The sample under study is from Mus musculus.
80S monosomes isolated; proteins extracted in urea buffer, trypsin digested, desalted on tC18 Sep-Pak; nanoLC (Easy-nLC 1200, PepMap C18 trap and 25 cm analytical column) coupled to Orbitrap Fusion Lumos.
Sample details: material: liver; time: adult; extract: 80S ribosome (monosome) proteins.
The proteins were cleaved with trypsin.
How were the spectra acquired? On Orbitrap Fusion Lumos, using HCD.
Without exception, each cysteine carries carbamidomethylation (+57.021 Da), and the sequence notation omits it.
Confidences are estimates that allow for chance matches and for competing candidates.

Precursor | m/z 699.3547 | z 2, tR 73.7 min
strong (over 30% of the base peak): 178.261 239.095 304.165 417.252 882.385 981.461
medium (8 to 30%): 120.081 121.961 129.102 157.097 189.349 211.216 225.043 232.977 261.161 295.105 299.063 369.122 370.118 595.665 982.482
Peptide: [Carbamyl]-LFIVGSNSSSSTR
Certainty: tentative, 40%
Close rivals: none
Precursor neutral mass: 1396.695 Da
Fragment matches: 120.081 -> Imm-F, 129.102 -> a1, 157.097 -> b1, 261.161 -> internal FI, 304.165 -> b2, 417.252 -> b3, 882.385 -> y9, 981.461 -> y10